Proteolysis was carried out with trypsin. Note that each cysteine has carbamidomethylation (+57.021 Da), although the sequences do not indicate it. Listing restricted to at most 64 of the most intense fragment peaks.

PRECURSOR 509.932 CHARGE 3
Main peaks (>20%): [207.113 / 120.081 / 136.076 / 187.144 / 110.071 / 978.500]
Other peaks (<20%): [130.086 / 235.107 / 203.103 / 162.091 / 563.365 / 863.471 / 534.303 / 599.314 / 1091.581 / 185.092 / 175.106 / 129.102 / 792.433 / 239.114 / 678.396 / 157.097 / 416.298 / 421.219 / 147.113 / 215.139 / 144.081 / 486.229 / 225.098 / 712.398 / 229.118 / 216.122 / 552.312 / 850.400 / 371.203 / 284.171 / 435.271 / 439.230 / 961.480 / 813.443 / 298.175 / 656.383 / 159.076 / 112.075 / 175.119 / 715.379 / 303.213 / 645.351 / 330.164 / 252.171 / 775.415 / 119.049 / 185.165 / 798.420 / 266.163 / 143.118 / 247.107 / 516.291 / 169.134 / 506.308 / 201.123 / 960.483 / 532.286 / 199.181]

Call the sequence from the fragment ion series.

Since the precursor at m/z 509.932 has charge 3+, its neutral mass is 1526.774 Da.

y ladder from the C-terminus, baseline water + proton = 19.018:
y1 147.113: +128.095 = K
y2 303.213: +156.100 = R
y3 416.298: +113.085 = L/I
y4 563.365: +147.067 = F
y5 678.396: +115.031 = D
y6 792.433: +114.037 = N
y7 863.471: +71.038 = A
y8 978.500: +115.029 = D
y9 1091.581: +113.081 = L/I
From the last y ion to the intact peptide (MH+): 436.20 = an unresolved gap

From a start of one proton (1.007), the b ions read from the N-terminal end:
b2 235.107: +234.100 = a gap consistent with A + Y, or F + S, or H + P
b ion 850.400: +615.293 = an unresolved gap

Between the cleavages of b 235.107 and y 1091.581, by the precursor mass: 202.10 = maybe T + T

Result: <234.100><202.10>LDANDFLRK, incomplete where a mass is shown. I and L are not distinguished.

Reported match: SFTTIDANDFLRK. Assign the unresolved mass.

SF weighs 234.100, for the gap of 234.100.
TT weighs 202.095, for the gap of 202.10.
Its calculated mass is 1526.773 Da, and the precursor gives 1526.774.

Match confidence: near certain, 99%
Fragment assignments:
  207.113 a2
  120.081 immonium F
  187.144 int(TI-CO)
  978.500 y8
  130.086 y1-NH3
  235.107 b2
  203.103 int(TT)
  563.365 y4
  863.471 y7
  1091.581 y9
  185.092 int(TT-H2O)
  175.106 int(TT-CO)
  129.102 y1-H2O
  792.433 y6
  678.396 y5
  416.298 y3
  147.113 y1
  215.139 int(TI)
  229.118 int(ID)
  850.400 b8
  961.480 y8-NH3
  303.213 y2
  330.164 int(TID)
  775.415 y6-NH3
  201.123 int(ID-CO)
  960.483 y8-H2O
  532.286 int(DFLR)